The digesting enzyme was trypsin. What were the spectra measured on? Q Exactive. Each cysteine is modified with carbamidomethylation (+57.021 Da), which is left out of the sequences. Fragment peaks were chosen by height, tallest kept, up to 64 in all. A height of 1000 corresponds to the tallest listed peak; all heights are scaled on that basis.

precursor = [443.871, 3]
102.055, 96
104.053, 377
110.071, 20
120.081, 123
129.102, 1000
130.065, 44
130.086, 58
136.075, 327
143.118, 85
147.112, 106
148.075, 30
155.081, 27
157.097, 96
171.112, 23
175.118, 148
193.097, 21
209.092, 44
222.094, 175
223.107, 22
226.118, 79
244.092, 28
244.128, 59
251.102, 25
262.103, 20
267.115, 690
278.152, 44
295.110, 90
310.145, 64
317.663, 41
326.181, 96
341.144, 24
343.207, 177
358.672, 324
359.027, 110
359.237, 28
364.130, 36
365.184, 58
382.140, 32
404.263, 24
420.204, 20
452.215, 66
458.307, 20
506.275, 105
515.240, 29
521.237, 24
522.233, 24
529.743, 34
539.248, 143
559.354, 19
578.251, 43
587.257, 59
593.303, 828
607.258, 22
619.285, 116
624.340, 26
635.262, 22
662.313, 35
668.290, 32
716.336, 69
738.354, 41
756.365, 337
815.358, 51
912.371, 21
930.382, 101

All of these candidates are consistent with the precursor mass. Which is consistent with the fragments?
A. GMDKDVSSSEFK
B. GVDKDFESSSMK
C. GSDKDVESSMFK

Option B: GVDKDFESSSMK.

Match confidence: 0.99
Ions assigned:
E immonium	102.055
M immonium	104.053
F immonium	120.081
a2	129.102
y1-NH3	130.086
y1	147.112
b2	157.097
int(SSS-H2O)	244.092
a3	244.128
int(SSS)	262.103
y2	278.152
y3	365.184
y4	452.215
b5	515.240
y5-H2O	521.237
y9^2	529.743
y5	539.248
y10-H2O^2	578.251
y10^2	587.257
b6	662.313
y6	668.290
y7	815.358
y8-H2O	912.371
y8	930.382
Probable second peptide in the scan: MYSYPAR, charge 2, m/z 444.21; its peaks: y1 175.118, b2 295.110, y3 343.207, b3 382.140, y5 593.303, y6 756.365